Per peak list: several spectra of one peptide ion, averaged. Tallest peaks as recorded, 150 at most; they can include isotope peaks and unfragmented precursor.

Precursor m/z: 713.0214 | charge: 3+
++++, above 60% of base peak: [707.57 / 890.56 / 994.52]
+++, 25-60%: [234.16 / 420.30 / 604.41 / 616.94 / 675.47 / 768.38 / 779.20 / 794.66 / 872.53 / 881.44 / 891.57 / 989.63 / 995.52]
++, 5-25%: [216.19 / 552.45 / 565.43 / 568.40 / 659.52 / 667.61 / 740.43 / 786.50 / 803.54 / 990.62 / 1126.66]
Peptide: C[Carbamidomethyl]EPGHGFILHVSQAALGESK - 99%
Calculated monoisotopic mass: 2136.0422 Da | Bond coverage: 11 of 19 | From protein: Histone deacetylase HDT2 (HDT2, Q9M4U5) | Protein positions: 16-35 | Order not shown by the fragments: C1-E2, P3-G4, G6-L9, A15-L16, G17-E18, S19-K20
Interpreted peaks: 216.19: y2-H2O, 234.16: y2, 420.30: y4, 565.43: y16^3+, 604.41: y6, 616.94: y18^3+, 675.47: y7, 779.20: y15^2+, 786.50: y8-NH3, 803.54: y8, 872.53: y9-H2O, 890.56: y9, 891.57: y9 M+1, 989.63: y10, 990.62: y10 M+1, 1126.66: y11

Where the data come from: The sample analysed here came from Zea mays. The fragments were produced by HCD. MS2 resolution: low (0.5 m/z tolerance).